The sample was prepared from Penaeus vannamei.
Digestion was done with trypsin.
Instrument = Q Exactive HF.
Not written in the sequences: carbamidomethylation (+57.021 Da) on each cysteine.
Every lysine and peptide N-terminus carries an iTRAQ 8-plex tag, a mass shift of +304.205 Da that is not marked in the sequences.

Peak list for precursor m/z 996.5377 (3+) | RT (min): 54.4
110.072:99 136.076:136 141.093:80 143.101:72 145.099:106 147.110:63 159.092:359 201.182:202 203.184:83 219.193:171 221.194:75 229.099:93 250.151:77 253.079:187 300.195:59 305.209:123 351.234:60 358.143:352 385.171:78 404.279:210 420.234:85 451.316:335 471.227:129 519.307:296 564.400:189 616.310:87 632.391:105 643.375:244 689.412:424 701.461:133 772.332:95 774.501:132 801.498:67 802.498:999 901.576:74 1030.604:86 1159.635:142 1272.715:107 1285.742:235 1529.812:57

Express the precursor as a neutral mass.
Neutral mass = 3 × (m/z − 1.00728) = 2986.591 Da.

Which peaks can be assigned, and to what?
y1 = 451.316, y2 = 564.400, y3 = 701.461, y3^2 = 351.234, y5 = 901.576, y9 = 1285.742, y9^2 = 643.375, y11 = 1529.812, b1 = 404.279, b2 = 519.307, b3 = 632.391, b4 = 689.412, b5 = 802.498, b8 = 1159.635, b9 = 1272.715, a5 = 774.501, PM internal = 229.099, PME internal = 358.143, EPSA internal = 385.171, IPME internal = 471.227, PMELWD internal = 772.332, immonium H = 110.072, immonium W = 159.092

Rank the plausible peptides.
VDLGIPMELWDEPSAEVTHLK (prob. 98%)

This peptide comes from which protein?
DUF3456 domain-containing protein (C7M84_015577, A0A423SQA2), residues 161 to 181.

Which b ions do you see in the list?
b1, b2, b3, b4, b5, b8 and b9.

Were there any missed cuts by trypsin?
None were missed.